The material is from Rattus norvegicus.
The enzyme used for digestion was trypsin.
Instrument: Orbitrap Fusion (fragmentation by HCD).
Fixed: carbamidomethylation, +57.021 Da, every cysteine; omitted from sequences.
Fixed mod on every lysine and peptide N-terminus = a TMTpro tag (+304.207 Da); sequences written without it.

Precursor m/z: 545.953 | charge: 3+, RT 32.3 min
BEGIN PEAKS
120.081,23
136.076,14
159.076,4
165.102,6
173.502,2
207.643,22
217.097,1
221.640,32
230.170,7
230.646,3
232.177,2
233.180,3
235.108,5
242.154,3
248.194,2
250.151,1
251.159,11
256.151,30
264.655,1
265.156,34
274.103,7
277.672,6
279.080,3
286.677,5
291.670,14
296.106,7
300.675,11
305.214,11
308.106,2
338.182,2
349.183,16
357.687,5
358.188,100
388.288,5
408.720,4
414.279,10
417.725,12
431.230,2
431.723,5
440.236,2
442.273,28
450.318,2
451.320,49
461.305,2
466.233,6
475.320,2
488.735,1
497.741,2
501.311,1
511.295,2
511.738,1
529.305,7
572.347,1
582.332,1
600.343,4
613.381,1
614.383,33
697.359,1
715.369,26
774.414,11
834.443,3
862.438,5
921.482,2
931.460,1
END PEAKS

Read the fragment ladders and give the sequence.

The precursor ion (m/z 545.953, charge 3+) has a neutral mass of 1634.837 Da.

y ladder as read from the C-terminus, with water plus a proton (19.018) as the base:
y1 451.320: +432.302 = K(+304.21)
y2 614.383: +163.063 = Y
y3 774.414: +160.031 = C(+57.02)
y4 921.482: +147.068 = F
Interval from the last y ion to the full peptide (MH+): 714.36 = a gap, not read here

b series, N-terminal residue first, counted from a proton (1.007):
b1 442.273: +441.266 = H with the terminal +304.21
b2 529.305: +87.032 = S
b3 600.343: +71.038 = A
b4 715.369: +115.026 = D
b5 862.438: +147.069 = F
Whole peptide (MH+, less water) minus the last b ion: 755.40 = a gap, not read here

Peptide matched to the spectrum: HSADFCYK, computed mass 1634.837 Da.

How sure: 0.99
Peak annotations: y1 451.320, y2 614.383, y3 774.414, y4 921.482, b1 442.273, b1 2+ 221.640, b2 529.305, b2 2+ 265.156, b3 600.343, b3 2+ 300.675, b4 715.369, b4 2+ 358.188, b5 862.438, b5 2+ 431.723, b6 2+ 511.738, b2-H2O 511.295, b2-H2O 2+ 256.151, b3-H2O 582.332, b3-H2O 2+ 291.670, b4-H2O 697.359, b4-H2O 2+ 349.183, a1 414.279, a2 501.311, a3 572.347, a5 834.443, internal-SA 159.076, internal-SAD 274.103, internal-FC 308.106, imm F 120.081, imm Y 136.076, whole tag 305.214